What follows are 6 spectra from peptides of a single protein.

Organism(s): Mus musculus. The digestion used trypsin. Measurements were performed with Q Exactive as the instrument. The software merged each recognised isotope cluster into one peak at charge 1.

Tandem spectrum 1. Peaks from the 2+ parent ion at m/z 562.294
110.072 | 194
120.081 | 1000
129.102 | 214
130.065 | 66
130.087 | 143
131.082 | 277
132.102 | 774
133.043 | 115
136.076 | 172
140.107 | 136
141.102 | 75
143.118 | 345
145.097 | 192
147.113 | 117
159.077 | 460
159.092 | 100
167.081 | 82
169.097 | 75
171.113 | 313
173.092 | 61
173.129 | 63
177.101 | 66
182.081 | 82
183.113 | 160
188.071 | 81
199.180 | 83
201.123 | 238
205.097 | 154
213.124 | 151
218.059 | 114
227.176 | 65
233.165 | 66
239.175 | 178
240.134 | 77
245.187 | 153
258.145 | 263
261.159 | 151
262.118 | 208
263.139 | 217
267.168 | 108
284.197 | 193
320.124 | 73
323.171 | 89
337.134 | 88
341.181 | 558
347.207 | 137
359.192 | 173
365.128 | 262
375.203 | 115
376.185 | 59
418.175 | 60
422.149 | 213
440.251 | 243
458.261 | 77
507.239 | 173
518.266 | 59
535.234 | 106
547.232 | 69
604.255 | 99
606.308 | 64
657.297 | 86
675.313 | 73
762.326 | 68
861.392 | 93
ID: SAVTVC[+57.0215]GFGLL - very strong
What each peak is:
110.072 | 194 unassigned
120.081 | 1000 Imm-F
129.102 | 214 unassigned
130.065 | 66 unassigned
130.087 | 143 unassigned
131.082 | 277 a2
132.102 | 774 y1
133.043 | 115 Imm-C(cam)
136.076 | 172 unassigned
140.107 | 136 unassigned
141.102 | 75 unassigned
143.118 | 345 unassigned
145.097 | 192 unassigned
147.113 | 117 unassigned
159.077 | 460 b2
159.092 | 100 unassigned
167.081 | 82 unassigned
169.097 | 75 unassigned
171.113 | 313 unassigned
173.092 | 61 unassigned
173.129 | 63 unassigned
177.101 | 66 unassigned
182.081 | 82 unassigned
183.113 | 160 unassigned
188.071 | 81 unassigned
199.180 | 83 unassigned
201.123 | 238 unassigned
205.097 | 154 unassigned
213.124 | 151 unassigned
218.059 | 114 unassigned
227.176 | 65 y2-H2O
233.165 | 66 unassigned
239.175 | 178 unassigned
240.134 | 77 b3-H2O
245.187 | 153 y2
258.145 | 263 b3
261.159 | 151 unassigned
262.118 | 208 int. GFG
263.139 | 217 unassigned
267.168 | 108 unassigned
284.197 | 193 y3-H2O
320.124 | 73 unassigned
323.171 | 89 unassigned
337.134 | 88 unassigned
341.181 | 558 b4-H2O
347.207 | 137 unassigned
359.192 | 173 b4
365.128 | 262 int. C[+57.0215]GF
375.203 | 115 int. GFGL
376.185 | 59 unassigned
418.175 | 60 int. TVC[+57.0215]G
422.149 | 213 int. C[+57.0215]GFG
440.251 | 243 b5-H2O
458.261 | 77 b5
507.239 | 173 unassigned
518.266 | 59 unassigned
535.234 | 106 unassigned
547.232 | 69 unassigned
604.255 | 99 unassigned
606.308 | 64 unassigned
657.297 | 86 b7-H2O
675.313 | 73 b7
762.326 | 68 unassigned
861.392 | 93 b9-H2O

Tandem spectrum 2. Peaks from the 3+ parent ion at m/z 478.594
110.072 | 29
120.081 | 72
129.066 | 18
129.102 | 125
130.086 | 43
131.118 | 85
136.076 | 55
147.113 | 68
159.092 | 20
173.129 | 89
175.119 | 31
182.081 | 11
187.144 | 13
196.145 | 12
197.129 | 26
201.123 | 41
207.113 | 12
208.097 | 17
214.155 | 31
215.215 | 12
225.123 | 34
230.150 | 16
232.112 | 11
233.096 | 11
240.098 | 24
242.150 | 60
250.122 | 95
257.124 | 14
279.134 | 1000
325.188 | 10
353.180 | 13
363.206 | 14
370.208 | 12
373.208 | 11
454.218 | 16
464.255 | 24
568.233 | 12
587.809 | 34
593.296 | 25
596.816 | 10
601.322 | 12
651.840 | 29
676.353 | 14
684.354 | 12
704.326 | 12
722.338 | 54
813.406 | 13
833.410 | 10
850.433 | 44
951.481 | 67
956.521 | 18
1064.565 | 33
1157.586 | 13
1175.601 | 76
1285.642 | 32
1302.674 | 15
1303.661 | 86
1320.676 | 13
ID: LQQLTKEETICK - very strong
What each peak is:
110.072 | 29 unassigned
120.081 | 72 unassigned
129.066 | 18 unassigned
129.102 | 125 y1-H2O
130.086 | 43 y1-NH3
131.118 | 85 unassigned
136.076 | 55 unassigned
147.113 | 68 y1
159.092 | 20 unassigned
173.129 | 89 unassigned
175.119 | 31 unassigned
182.081 | 11 unassigned
187.144 | 13 unassigned
196.145 | 12 unassigned
197.129 | 26 unassigned
201.123 | 41 unassigned
207.113 | 12 unassigned
208.097 | 17 unassigned
214.155 | 31 a2
215.215 | 12 unassigned
225.123 | 34 b2-NH3
230.150 | 16 unassigned
232.112 | 11 y2-H2O
233.096 | 11 y2-NH3
240.098 | 24 unassigned
242.150 | 60 b2
250.122 | 95 y2
257.124 | 14 unassigned
279.134 | 1000 unassigned
325.188 | 10 unassigned
353.180 | 13 b3-NH3
363.206 | 14 y3
370.208 | 12 b3
373.208 | 11 unassigned
454.218 | 16 unassigned
464.255 | 24 y4
568.233 | 12 unassigned
587.809 | 34 y10-H2O(2+)
593.296 | 25 y5
596.816 | 10 y10(2+)
601.322 | 12 unassigned
651.840 | 29 y11-H2O(2+)
676.353 | 14 unassigned
684.354 | 12 unassigned
704.326 | 12 y6-H2O
722.338 | 54 y6
813.406 | 13 unassigned
833.410 | 10 y7-NH3
850.433 | 44 y7
951.481 | 67 y8
956.521 | 18 unassigned
1064.565 | 33 y9
1157.586 | 13 unassigned
1175.601 | 76 y10-NH3
1285.642 | 32 unassigned
1302.674 | 15 y11-H2O
1303.661 | 86 y11-NH3
1320.676 | 13 y11

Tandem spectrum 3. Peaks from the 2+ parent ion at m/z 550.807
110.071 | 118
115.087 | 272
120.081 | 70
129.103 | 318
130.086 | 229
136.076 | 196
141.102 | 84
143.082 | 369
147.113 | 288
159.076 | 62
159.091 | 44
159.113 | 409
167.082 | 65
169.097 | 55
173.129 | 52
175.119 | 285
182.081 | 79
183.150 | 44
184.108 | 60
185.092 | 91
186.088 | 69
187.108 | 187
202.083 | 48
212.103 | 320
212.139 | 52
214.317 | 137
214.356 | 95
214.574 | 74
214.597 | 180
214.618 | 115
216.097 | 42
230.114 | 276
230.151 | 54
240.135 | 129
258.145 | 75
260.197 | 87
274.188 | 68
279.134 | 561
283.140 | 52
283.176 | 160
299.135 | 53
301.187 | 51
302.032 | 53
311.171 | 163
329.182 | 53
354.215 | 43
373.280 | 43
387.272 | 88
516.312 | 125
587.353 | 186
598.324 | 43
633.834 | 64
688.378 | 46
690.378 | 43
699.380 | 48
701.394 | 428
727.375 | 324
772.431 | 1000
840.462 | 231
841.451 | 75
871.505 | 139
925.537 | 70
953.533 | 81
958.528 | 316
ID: AASVANAELVR - very strong
What each peak is:
110.071 | 118 unassigned
115.087 | 272 a2
120.081 | 70 unassigned
129.103 | 318 unassigned
130.086 | 229 unassigned
136.076 | 196 unassigned
141.102 | 84 unassigned
143.082 | 369 b2
147.113 | 288 unassigned
159.076 | 62 int. AS
159.091 | 44 unassigned
159.113 | 409 int. SV-CO
167.082 | 65 unassigned
169.097 | 55 int. SV-H2O
173.129 | 52 unassigned
175.119 | 285 y1
182.081 | 79 unassigned
183.150 | 44 unassigned
184.108 | 60 unassigned
185.092 | 91 unassigned
186.088 | 69 int. AN
187.108 | 187 int. SV
202.083 | 48 unassigned
212.103 | 320 b3-H2O
212.139 | 52 unassigned
214.317 | 137 unassigned
214.356 | 95 unassigned
214.574 | 74 unassigned
214.597 | 180 unassigned
214.618 | 115 unassigned
216.097 | 42 unassigned
230.114 | 276 b3
230.151 | 54 unassigned
240.135 | 129 int. ASV-H2O
258.145 | 75 int. ASV
260.197 | 87 unassigned
274.188 | 68 y2
279.134 | 561 unassigned
283.140 | 52 unassigned
283.176 | 160 unassigned
299.135 | 53 unassigned
301.187 | 51 a4
302.032 | 53 unassigned
311.171 | 163 b4-H2O
329.182 | 53 b4
354.215 | 43 unassigned
373.280 | 43 unassigned
387.272 | 88 y3
516.312 | 125 y4
587.353 | 186 y5
598.324 | 43 unassigned
633.834 | 64 unassigned
688.378 | 46 unassigned
690.378 | 43 unassigned
699.380 | 48 unassigned
701.394 | 428 y6
727.375 | 324 unassigned
772.431 | 1000 y7
840.462 | 231 unassigned
841.451 | 75 unassigned
871.505 | 139 y8
925.537 | 70 unassigned
953.533 | 81 unassigned
958.528 | 316 y9

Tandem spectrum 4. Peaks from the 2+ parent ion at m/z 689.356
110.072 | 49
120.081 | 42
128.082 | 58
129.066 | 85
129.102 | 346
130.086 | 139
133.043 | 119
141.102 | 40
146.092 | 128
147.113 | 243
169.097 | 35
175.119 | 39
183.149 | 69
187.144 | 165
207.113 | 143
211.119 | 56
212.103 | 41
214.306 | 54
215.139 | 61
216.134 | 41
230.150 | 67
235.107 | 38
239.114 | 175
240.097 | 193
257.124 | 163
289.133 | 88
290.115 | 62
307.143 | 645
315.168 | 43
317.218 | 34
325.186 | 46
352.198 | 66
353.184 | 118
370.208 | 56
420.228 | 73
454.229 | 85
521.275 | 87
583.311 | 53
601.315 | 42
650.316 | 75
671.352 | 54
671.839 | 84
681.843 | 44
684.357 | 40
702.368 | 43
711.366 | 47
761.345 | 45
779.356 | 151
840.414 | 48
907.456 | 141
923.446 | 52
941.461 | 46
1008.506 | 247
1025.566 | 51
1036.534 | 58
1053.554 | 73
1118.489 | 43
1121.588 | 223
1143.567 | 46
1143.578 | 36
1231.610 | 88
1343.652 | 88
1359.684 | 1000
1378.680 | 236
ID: QQLTKEETIC[+57.0215]K - very strong
What each peak is:
110.072 | 49 unassigned
120.081 | 42 unassigned
128.082 | 58 unassigned
129.066 | 85 unassigned
129.102 | 346 y1-H2O
130.086 | 139 y1-NH3
133.043 | 119 Imm-C(cam)
141.102 | 40 unassigned
146.092 | 128 unassigned
147.113 | 243 y1
169.097 | 35 unassigned
175.119 | 39 unassigned
183.149 | 69 unassigned
187.144 | 165 int. LT-CO
207.113 | 143 unassigned
211.119 | 56 unassigned
212.103 | 41 unassigned
214.306 | 54 unassigned
215.139 | 61 int. LT
216.134 | 41 unassigned
230.150 | 67 int. TK
235.107 | 38 unassigned
239.114 | 175 b2-H2O
240.097 | 193 b2-NH3
257.124 | 163 b2
289.133 | 88 y2-H2O
290.115 | 62 y2-NH3
307.143 | 645 y2
315.168 | 43 unassigned
317.218 | 34 unassigned
325.186 | 46 unassigned
352.198 | 66 b3-H2O
353.184 | 118 b3-NH3
370.208 | 56 b3
420.228 | 73 y3
454.229 | 85 y7(2+)
521.275 | 87 y4
583.311 | 53 unassigned
601.315 | 42 unassigned
650.316 | 75 y5
671.352 | 54 unassigned
671.839 | 84 unassigned
681.843 | 44 unassigned
684.357 | 40 unassigned
702.368 | 43 unassigned
711.366 | 47 b6-NH3
761.345 | 45 y6-H2O
779.356 | 151 y6
840.414 | 48 b7-NH3
907.456 | 141 y7
923.446 | 52 unassigned
941.461 | 46 b8-NH3
1008.506 | 247 y8
1025.566 | 51 unassigned
1036.534 | 58 unassigned
1053.554 | 73 b9-H2O
1118.489 | 43 unassigned
1121.588 | 223 y9
1143.567 | 46 unassigned
1143.578 | 36 unassigned
1231.610 | 88 unassigned
1343.652 | 88 unassigned
1359.684 | 1000 unassigned
1378.680 | 236 unassigned

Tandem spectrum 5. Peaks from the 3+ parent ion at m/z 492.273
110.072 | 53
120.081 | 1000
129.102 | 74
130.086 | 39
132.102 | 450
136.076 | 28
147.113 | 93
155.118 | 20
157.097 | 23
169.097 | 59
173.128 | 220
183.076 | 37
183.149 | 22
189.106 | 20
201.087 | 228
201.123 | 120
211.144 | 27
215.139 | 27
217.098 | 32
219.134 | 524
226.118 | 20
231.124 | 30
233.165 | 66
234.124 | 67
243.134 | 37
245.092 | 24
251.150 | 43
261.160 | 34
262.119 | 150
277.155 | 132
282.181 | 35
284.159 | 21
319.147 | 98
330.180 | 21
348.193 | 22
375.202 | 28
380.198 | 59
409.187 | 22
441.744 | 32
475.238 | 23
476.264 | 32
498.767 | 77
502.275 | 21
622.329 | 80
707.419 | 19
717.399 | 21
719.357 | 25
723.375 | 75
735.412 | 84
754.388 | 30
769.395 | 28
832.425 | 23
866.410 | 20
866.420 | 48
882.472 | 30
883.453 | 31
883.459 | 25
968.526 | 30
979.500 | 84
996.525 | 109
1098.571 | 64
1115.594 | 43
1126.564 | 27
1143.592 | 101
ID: NKHLEIFNFLSL - very strong
What each peak is:
110.072 | 53 Imm-H
120.081 | 1000 Imm-F
129.102 | 74 unassigned
130.086 | 39 unassigned
132.102 | 450 y1
136.076 | 28 unassigned
147.113 | 93 unassigned
155.118 | 20 unassigned
157.097 | 23 unassigned
169.097 | 59 unassigned
173.128 | 220 unassigned
183.076 | 37 unassigned
183.149 | 22 unassigned
189.106 | 20 unassigned
201.087 | 228 unassigned
201.123 | 120 y2-H2O
211.144 | 27 unassigned
215.139 | 27 int. LE-CO
217.098 | 32 unassigned
219.134 | 524 y2
226.118 | 20 b2-NH3
231.124 | 30 unassigned
233.165 | 66 int. IF-CO
234.124 | 67 int. FN-CO
243.134 | 37 int. LE
245.092 | 24 unassigned
251.150 | 43 int. HL
261.160 | 34 int. IF
262.119 | 150 int. FN
277.155 | 132 unassigned
282.181 | 35 unassigned
284.159 | 21 unassigned
319.147 | 98 unassigned
330.180 | 21 int. FLS-H2O
348.193 | 22 int. FLS
375.202 | 28 int. IFN
380.198 | 59 b3
409.187 | 22 int. FNF
441.744 | 32 b7(2+)
475.238 | 23 unassigned
476.264 | 32 b4-NH3
498.767 | 77 b8(2+)
502.275 | 21 unassigned
622.329 | 80 b5
707.419 | 19 a6
717.399 | 21 b6-H2O
719.357 | 25 unassigned
723.375 | 75 y6-NH3
735.412 | 84 b6
754.388 | 30 unassigned
769.395 | 28 unassigned
832.425 | 23 unassigned
866.410 | 20 unassigned
866.420 | 48 unassigned
882.472 | 30 b7
883.453 | 31 unassigned
883.459 | 25 unassigned
968.526 | 30 a8
979.500 | 84 b8-NH3
996.525 | 109 b8
1098.571 | 64 unassigned
1115.594 | 43 a9
1126.564 | 27 b9-NH3
1143.592 | 101 b9

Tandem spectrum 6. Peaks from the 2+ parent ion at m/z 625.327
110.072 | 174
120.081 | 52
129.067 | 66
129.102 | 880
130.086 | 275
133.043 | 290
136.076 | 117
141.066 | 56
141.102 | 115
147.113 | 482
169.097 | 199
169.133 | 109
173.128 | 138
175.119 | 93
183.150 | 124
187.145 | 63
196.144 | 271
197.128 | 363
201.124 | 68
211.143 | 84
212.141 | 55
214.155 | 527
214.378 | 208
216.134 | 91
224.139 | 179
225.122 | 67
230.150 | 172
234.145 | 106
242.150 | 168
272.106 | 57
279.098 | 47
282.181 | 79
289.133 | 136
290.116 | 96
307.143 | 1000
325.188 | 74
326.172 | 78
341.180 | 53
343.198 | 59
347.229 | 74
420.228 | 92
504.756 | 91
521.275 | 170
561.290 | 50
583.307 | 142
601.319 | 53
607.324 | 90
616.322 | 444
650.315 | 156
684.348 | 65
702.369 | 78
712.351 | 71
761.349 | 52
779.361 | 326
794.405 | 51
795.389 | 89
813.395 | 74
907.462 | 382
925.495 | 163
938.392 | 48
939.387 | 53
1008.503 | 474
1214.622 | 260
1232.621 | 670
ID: QLTKEETIC[+57.0215]K - very strong
What each peak is:
110.072 | 174 unassigned
120.081 | 52 unassigned
129.067 | 66 unassigned
129.102 | 880 y1-H2O
130.086 | 275 y1-NH3
133.043 | 290 Imm-C(cam)
136.076 | 117 unassigned
141.066 | 56 unassigned
141.102 | 115 unassigned
147.113 | 482 y1
169.097 | 199 unassigned
169.133 | 109 unassigned
173.128 | 138 unassigned
175.119 | 93 unassigned
183.150 | 124 unassigned
187.145 | 63 unassigned
196.144 | 271 unassigned
197.128 | 363 unassigned
201.124 | 68 unassigned
211.143 | 84 unassigned
212.141 | 55 int. TK-H2O
214.155 | 527 a2
214.378 | 208 unassigned
216.134 | 91 unassigned
224.139 | 179 b2-H2O
225.122 | 67 b2-NH3
230.150 | 172 int. TK
234.145 | 106 unassigned
242.150 | 168 b2
272.106 | 57 unassigned
279.098 | 47 unassigned
282.181 | 79 unassigned
289.133 | 136 y2-H2O
290.116 | 96 y2-NH3
307.143 | 1000 y2
325.188 | 74 b3-H2O
326.172 | 78 b3-NH3
341.180 | 53 unassigned
343.198 | 59 b3
347.229 | 74 unassigned
420.228 | 92 y3
504.756 | 91 y8(2+)
521.275 | 170 y4
561.290 | 50 unassigned
583.307 | 142 b5-NH3
601.319 | 53 unassigned
607.324 | 90 unassigned
616.322 | 444 prec-H2O(2+)
650.315 | 156 y5
684.348 | 65 unassigned
702.369 | 78 unassigned
712.351 | 71 b6-NH3
761.349 | 52 y6-H2O
779.361 | 326 y6
794.405 | 51 unassigned
795.389 | 89 unassigned
813.395 | 74 b7-NH3
907.462 | 382 y7
925.495 | 163 b8-H2O
938.392 | 48 unassigned
939.387 | 53 unassigned
1008.503 | 474 y8
1214.622 | 260 unassigned
1232.621 | 670 unassigned

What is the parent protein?
Ankyrin repeat, SAM and basic leucine zipper domain-containing protein 1 (Asz1, Q8VD46).

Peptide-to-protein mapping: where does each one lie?
AASVANAELVR (86-96), NKHLEIFNFLSL (225-236), LQQLTKEETICK (245-256), QQLTKEETICK (246-256), QLTKEETICK (247-256), SAVTVCGFGLL (454-464).

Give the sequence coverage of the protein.
Residues covered: 46; residues in the protein: 475; coverage: 10%.